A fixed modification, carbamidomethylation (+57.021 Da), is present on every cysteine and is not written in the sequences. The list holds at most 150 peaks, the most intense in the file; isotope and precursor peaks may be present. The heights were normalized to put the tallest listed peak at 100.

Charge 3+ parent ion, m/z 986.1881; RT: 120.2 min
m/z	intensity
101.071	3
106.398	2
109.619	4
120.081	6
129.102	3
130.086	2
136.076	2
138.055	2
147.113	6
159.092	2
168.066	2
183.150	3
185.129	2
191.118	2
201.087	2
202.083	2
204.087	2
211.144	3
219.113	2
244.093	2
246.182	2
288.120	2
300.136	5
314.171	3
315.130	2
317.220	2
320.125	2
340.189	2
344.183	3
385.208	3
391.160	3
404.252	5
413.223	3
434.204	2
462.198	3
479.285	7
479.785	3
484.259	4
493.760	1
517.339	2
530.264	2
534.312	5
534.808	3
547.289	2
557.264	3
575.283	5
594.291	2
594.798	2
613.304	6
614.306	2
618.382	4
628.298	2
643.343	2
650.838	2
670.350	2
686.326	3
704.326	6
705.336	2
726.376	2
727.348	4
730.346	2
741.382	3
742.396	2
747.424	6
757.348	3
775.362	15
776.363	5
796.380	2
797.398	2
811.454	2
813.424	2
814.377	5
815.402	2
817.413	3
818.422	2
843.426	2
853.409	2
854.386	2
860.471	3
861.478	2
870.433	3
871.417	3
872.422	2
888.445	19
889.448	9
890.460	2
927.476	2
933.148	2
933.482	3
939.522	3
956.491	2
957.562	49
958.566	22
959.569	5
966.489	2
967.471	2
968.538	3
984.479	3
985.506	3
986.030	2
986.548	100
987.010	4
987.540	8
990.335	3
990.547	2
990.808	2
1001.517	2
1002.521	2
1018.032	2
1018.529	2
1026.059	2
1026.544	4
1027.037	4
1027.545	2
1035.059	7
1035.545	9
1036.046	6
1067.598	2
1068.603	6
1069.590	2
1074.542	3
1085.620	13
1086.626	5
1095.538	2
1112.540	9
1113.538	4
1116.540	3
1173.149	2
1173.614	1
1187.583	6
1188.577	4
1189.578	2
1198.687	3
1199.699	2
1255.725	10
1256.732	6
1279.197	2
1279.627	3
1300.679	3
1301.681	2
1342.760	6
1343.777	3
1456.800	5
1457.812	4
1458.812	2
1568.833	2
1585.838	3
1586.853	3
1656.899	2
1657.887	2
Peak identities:
- y(1) +K, 147.113
- y(2) +V, 246.182
- y(3) +A, 317.220
- y(4) +S, 404.252
- y(5) +L, 517.339
- y(6) +T, 618.382
- y(7) +E, 747.424
- y(9) +PI, 957.562
- y(9)^2, 479.285
- y(10) +Q, 1085.620
- y(12) +GL, 1255.725
- y(13) +S, 1342.760
- y(14) +N, 1456.800
- y(15) +E, 1585.838
- y(20)^2, 1035.059
- b(2) +AF, 219.113
- b(4) +GD, 391.160
- b(5) +A, 462.198
- b(6) +L, 575.283
- b(7) +E, 704.326
- b(8) +A, 775.362
- b(9) +I, 888.445
- b(11) +PM, 1116.540
- b(12) +A, 1187.583
- y(1)-18, 129.102
- y(1)-17, 130.086
- y(10)-17, 1068.603
- y(10)-18^2, 534.312
- y(20)-17^2, 1026.544
- b(8)-18, 757.348
- b(9)-18, 870.433
- a(2), 191.118
- a(5), 434.204
- a(6), 547.289
- internal IP-28, 183.150
- internal AL, 185.129
- internal EA, 201.087
- internal NS, 202.083
- internal IP, 211.144
- internal EN, 244.093
- internal PMA, 300.136
- internal ALE, 314.171
- internal AEN, 315.130
- internal FGD, 320.125
- internal PIE, 340.189
- internal IET, 344.183
- internal ALEA, 385.208
- internal AIPM, 413.223
- internal PMALA, 484.259
- internal PMALAE, 613.304
- imm Q, 101.071
- imm F, 120.081
- y(9)^2 M+1, 479.785
- y(10)-18^2 M+1, 534.808
- internal PMALAE M+1, 614.306
- b(7) M+1, 705.336
- b(8) M+1, 776.363
- b(9) M+1, 889.448
- y(9) M+1, 958.566
- y(9) M+2, 959.569
- y(20)-17^2 M+1, 1027.037
- y(20)-17^2 M+2, 1027.545
- y(10) M+1, 1086.626
- b(12) M+1, 1188.577
- b(12) M+2, 1189.578
- y(12) M+1, 1256.732
- y(14) M+1, 1457.812
- y(14) M+2, 1458.812
- y(15) M+1, 1586.853
Sequence: AFGDALEAIPMALAENSGLQPIETLSAVK
Est. probability: 0.99
PTMs: none; Molecular formula: C131H214N32O43S; Mass error: +5.5 ppm; Share of listed intensity explained: 54%; Cleavages seen: 22 of 28; Neutral mass: 2955.542 Da; Stretches of unproven order: A1-F2, G3-D4, P10-M11, L13-A14, G18-L19, P21-I22

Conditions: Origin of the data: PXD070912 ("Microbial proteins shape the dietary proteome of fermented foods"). Sample conditions: material: tempeh; extract: SDS lysate, S-Trap tryptic peptides. Peptides were generated by digestion with trypsin. Recorded with HCD fragmentation (instrument: Orbitrap Exploris 480).